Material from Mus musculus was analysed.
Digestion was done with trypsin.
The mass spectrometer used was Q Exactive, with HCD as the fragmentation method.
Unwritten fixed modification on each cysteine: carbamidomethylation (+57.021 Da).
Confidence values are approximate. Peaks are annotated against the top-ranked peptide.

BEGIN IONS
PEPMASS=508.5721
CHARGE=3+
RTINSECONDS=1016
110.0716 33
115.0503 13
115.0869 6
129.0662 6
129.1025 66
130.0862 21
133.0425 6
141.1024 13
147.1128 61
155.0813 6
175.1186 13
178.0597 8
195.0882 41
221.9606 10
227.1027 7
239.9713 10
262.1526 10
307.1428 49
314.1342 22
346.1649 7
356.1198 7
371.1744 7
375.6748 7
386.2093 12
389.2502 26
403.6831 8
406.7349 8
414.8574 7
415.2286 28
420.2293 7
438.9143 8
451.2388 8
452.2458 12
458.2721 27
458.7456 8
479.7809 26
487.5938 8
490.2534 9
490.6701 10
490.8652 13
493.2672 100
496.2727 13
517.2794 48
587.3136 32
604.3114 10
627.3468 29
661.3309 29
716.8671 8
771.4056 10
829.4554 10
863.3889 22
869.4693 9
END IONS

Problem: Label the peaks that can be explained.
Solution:
y1-H2O: 129.1025
y1: 147.1128
y2: 307.1428
y4: 517.2794
b2: 195.0882
immonium H: 110.0716
y6: 661.3309
b7: 863.3889
b3-H2O: 314.1342
y1-NH3: 130.0862
y5: 604.3114
y3: 420.2293
int. PLC: 371.1744
immonium C(cam): 133.0425

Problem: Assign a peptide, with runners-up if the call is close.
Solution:
1. GHHSK[GG]SDGSPLCK [0.99]

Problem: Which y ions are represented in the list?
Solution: y1, y2, y3, y4, y5 and y6.

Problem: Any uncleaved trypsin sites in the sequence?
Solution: The peptide contains none.